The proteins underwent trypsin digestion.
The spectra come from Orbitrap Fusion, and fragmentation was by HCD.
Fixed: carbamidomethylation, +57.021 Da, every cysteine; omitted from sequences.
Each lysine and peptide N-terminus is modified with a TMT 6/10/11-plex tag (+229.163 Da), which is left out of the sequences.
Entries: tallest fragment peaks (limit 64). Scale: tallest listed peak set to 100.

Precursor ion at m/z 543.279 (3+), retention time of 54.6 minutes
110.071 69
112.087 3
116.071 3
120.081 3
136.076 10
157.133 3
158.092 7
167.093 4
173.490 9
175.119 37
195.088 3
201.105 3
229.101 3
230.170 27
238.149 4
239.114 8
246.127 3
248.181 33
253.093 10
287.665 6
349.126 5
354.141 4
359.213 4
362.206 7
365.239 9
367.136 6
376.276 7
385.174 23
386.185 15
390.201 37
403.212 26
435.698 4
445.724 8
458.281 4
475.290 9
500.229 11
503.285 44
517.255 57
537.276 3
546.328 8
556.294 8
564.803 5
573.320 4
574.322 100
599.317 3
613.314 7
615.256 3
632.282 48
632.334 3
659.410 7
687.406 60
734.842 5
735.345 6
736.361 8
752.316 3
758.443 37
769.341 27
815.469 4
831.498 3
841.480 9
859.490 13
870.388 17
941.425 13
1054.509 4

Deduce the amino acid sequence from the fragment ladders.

For the precursor at m/z 543.279 in charge state 3+, the neutral mass is 1626.815 Da.

y ladder, read from the C-terminal end, beginning with water plus a proton (19.018):
y1 175.119: +156.101 = R
y3 403.212: +228.093 = a gap that could be D + L/I, or E + V, or M + P, or N + N
y4 517.255: +114.043 = N
y5 632.282: +115.027 = D
y6 769.341: +137.059 = H
y7 870.388: +101.047 = T
y8 941.425: +71.037 = A
y9 1054.509: +113.084 = L/I
Gap from the last y ion to MH+: 573.31 = residues not identified by this step

b series, reading in from the N-terminus, initial value a proton (1.007):
b1 390.201: +389.194 = C(+57.02) with the terminal +229.16
b2 503.285: +113.084 = L/I
b3 574.322: +71.037 = A
b4 687.406: +113.084 = L/I
b5 758.443: +71.037 = A
b6 859.490: +101.047 = T

That gives CLALATHDN[228.093]R; these steps do not settle the rest. Each L may be isoleucine.

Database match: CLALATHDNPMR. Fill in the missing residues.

228.093 = PM (calculated 228.093)
Total: 1626.817 Da calculated, 1626.815 Da from the precursor.

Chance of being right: 0.99
Ion assignments: immonium H 110.071; immonium R-NH3 112.087; y_1-NH3 158.092; y_1 175.119; int. PM-CO 201.105; int. PM 229.101; tag ion 230.170; int. TH 239.114; int. HD 253.093; int. THD 354.141; a_1 362.206; int. HDN 367.136; y_6^2 385.174; y_3-NH3 386.185; b_1 390.201; y_3 403.212; y_7^2 435.698; a_2 475.290; y_4-NH3 500.229; b_2 503.285; y_4 517.255; precursor-H2O^3 537.276; a_3 546.328; b_8^2 556.294; b_3 574.322; b_9^2 613.314; y_5-NH3 615.256; y_5 632.282; a_4 659.410; b_4 687.406; y_6-NH3 752.316; b_5 758.443; y_6 769.341; a_6 831.498; b_6-H2O 841.480; b_6 859.490; y_7 870.388; y_8 941.425; y_9 1054.509